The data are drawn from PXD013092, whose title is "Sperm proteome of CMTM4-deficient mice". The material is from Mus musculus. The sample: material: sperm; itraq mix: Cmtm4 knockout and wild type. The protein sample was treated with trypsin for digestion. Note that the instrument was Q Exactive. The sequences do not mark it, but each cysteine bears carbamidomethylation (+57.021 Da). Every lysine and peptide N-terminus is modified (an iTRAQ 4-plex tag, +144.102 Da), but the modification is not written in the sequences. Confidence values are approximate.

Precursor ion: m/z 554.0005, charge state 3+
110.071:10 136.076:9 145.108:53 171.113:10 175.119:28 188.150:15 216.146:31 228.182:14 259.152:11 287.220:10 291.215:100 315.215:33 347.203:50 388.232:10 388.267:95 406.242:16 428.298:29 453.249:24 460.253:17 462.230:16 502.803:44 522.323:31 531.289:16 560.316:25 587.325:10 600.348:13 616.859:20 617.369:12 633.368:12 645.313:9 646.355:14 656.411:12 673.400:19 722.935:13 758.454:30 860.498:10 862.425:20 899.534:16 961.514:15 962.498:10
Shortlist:
1) AVLIDKDQTPK [90%]
PTMs: only the fixed ones | Molecular formula: C66[13C]9H130N17[15N]3O21 | Calculated monoisotopic mass: 1658.9932 Da | Mass error: -8.2 ppm | Intensity explained: 61% | Bond coverage: 8 of 10 | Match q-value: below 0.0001 | Protein: 3-hydroxyisobutyryl-CoA hydrolase, mitochondrial (Hibch, Q8QZS1) | Location: 347-357 | Measured neutral mass: 1658.980 Da | Residues whose order the peaks leave open: K6-D7, Q8-T9
Ion assignments: intact tag at 145.108, a1 at 188.150, b1 at 216.146, a2 at 287.220, y1 at 291.215, b2 at 315.215, internal DK at 388.232, y2 at 388.267, b3 at 428.298, y6^2+ at 502.803, b7^2+ at 522.323, y7^2+ at 560.316, y4-NH3 at 600.348, y8^2+ at 616.859, y4 at 617.369, b5 at 656.411, y9^2+ at 673.400, y10^2+ at 722.935